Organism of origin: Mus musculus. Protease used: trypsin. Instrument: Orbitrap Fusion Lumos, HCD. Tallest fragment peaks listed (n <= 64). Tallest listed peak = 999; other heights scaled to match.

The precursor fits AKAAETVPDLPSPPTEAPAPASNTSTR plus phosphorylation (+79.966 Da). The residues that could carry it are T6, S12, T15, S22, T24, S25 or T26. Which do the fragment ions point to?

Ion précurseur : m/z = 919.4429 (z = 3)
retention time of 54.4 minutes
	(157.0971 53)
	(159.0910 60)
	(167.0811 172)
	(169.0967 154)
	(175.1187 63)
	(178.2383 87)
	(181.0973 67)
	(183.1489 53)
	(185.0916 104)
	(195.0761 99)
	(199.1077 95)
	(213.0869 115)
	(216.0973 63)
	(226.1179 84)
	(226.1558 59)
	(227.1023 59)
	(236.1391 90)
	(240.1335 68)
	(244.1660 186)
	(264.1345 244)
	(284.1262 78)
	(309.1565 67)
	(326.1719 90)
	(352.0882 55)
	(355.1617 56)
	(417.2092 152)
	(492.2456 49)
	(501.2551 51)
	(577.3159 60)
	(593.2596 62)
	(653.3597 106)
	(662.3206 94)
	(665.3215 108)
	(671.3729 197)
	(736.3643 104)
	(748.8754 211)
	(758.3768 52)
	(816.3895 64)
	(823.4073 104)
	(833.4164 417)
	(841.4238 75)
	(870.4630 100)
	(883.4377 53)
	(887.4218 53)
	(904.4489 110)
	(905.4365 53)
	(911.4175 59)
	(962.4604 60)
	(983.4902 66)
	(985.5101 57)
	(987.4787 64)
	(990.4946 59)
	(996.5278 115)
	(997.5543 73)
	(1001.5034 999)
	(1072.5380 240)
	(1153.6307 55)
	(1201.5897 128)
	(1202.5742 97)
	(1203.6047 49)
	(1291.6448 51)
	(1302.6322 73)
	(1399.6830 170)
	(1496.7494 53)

What is seen for y15++ at 748.8754, y13 at 1302.6322 and y14 at 1399.6830 fits S12 and does not fit T15. The evidence from b7 at 671.3729 and b10 at 996.5278 fits S12 and not T6. The evidence from y8 at 833.4164, y10 at 1001.5034 and y11 at 1072.5380 fits S12 and not S22. AKAAETVPDLPS[+79.9663]PPTEAPAPASNTSTR, modified at S12.

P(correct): 0.99
Peak assignments: [(169.0967, "internal AP"), (175.1187, "y1"), (181.0973, "internal PT-H2O"), (185.0916, "internal PD-CO"), (199.1077, "internal PT"), (213.0869, "internal PD"), (216.0973, "internal NT"), (240.1335, "internal APA"), (326.1719, "internal PDL"), (417.2092, "y8++"), (492.2456, "y10-H2O++"), (501.2551, "y10++"), (653.3597, "b7-H2O"), (665.3215, "y6"), (671.3729, "b7"), (736.3643, "y7"), (748.8754, "y15++"), (816.3895, "y8-NH3"), (833.4164, "y8"), (887.4218, "y9-NH3"), (904.4489, "y9"), (962.4604, "b19++"), (983.4902, "y10-H2O"), (996.5278, "b10"), (1001.5034, "y10"), (1072.5380, "y11"), (1201.5897, "y12"), (1302.6322, "y13"), (1399.6830, "y14"), (1496.7494, "y15")]